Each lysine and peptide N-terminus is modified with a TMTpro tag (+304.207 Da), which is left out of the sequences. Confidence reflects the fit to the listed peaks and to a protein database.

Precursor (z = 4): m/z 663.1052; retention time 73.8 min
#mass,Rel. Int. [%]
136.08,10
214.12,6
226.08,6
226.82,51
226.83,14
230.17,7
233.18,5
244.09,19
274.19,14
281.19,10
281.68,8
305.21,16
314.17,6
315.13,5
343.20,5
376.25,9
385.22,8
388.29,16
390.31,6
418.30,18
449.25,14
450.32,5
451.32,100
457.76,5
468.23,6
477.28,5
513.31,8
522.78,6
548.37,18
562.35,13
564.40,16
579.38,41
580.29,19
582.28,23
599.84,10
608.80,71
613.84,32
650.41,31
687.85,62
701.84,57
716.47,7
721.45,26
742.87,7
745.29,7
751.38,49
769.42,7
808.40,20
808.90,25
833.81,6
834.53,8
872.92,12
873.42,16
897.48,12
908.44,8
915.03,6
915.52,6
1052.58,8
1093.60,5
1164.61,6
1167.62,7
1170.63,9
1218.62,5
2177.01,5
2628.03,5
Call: AHQQQFDGWVNEALAAQK
Probability correct: 0.99
Modified residues: only the fixed ones
Calculated mass: 2648.3956 Da
Precursor mass error: -1.5 ppm
Explained intensity: 60%
Cleavages seen: 16 of 17
Residues whose order the peaks leave open: none
Peak identities: 214.12 is int VN | 226.08 is int NE-H2O | 244.09 is int NE | 281.68 is y2-NH3 2+ | 305.21 is tag ion | 314.17 is int EAL | 315.13 is int NEA | 376.25 is b1 | 385.22 is b4 2+ | 449.25 is b5 2+ | 451.32 is y1 | 513.31 is b2 | 522.78 is b6 2+ | 562.35 is y2-NH3 | 579.38 is y2 | 580.29 is b7 2+ | 608.80 is b8 2+ | 650.41 is y3 | 701.84 is b9 2+ | 721.45 is y4 | 742.87 is b10-NH3 2+ | 751.38 is b10 2+ | 769.42 is b4 | 808.40 is b11 2+ | 808.90 is b11 2+ iso1 | 834.53 is y5 | 872.92 is b12 2+ | 873.42 is b12 2+ iso1 | 897.48 is b5 | 908.44 is b13 2+

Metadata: Enzyme used for proteolysis: trypsin. Instrument of acquisition: Orbitrap Fusion Lumos.